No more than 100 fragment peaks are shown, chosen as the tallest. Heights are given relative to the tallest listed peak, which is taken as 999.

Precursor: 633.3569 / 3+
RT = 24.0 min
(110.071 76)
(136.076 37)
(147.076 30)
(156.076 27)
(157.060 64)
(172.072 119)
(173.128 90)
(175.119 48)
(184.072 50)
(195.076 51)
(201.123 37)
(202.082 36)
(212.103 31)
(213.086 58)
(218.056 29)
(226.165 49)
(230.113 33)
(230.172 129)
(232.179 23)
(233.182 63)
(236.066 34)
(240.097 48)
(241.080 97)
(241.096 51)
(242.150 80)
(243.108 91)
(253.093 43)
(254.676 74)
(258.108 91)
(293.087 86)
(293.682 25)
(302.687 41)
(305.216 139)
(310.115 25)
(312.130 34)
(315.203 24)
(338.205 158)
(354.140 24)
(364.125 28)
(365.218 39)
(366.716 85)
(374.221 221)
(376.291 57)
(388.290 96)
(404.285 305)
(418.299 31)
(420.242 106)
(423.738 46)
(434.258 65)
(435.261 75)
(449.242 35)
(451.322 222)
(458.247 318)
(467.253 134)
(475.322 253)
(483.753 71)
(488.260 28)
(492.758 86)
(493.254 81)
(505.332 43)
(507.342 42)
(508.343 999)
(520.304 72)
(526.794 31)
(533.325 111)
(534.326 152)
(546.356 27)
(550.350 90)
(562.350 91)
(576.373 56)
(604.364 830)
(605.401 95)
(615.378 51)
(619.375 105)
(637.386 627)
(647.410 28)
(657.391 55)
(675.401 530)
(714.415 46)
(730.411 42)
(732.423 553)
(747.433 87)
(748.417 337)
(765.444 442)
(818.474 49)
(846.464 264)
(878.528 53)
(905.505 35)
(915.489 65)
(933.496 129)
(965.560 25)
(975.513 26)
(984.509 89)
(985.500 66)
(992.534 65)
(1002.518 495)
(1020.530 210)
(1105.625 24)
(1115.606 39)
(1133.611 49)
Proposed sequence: (+304.21)-VAEAGNSSIQEGK(+304.21)
Conf.: 0.99
PTMs: a TMTpro tag on the N-terminus and a TMTpro tag on K13
Share of listed intensity explained: 69%
Bonds covered: 12 of 12
Organism: Homo sapiens
Interpreted peaks:
172.072 → internal GN
173.128 → internal SI-CO
184.072 → internal NS-H2O
201.123 → internal SI
202.082 → internal NS
226.165 → y1^2+
230.113 → internal QE-CO
240.097 → internal QE-H2O
242.150 → internal IQ
243.108 → internal AGN
254.676 → y2^2+
258.108 → internal QE
305.216 → intact tag
374.221 → y4-H2O^2+
376.291 → a1
404.285 → b1
451.322 → y1
475.322 → b2
508.343 → y2
526.794 → y7^2+
576.373 → a3
604.364 → b3
619.375 → y3-H2O
637.386 → y3
647.410 → a4
657.391 → b4-H2O
675.401 → b4
714.415 → b5-H2O
732.423 → b5
747.433 → y4-H2O
748.417 → y4-NH3
765.444 → y4
818.474 → a6
846.464 → b6
878.528 → y5
905.505 → a7
915.489 → b7-H2O
933.496 → b7
965.560 → y6
992.534 → a8
1002.518 → b8-H2O
1020.530 → b8
1105.625 → a9
1115.606 → b9-H2O
1133.611 → b9

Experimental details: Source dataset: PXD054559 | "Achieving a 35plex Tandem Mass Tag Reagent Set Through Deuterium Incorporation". Source organism: Homo sapiens. Recorded for this sample: material: cells. Digestion of the proteins employed trypsin. Fragmentation used: HCD.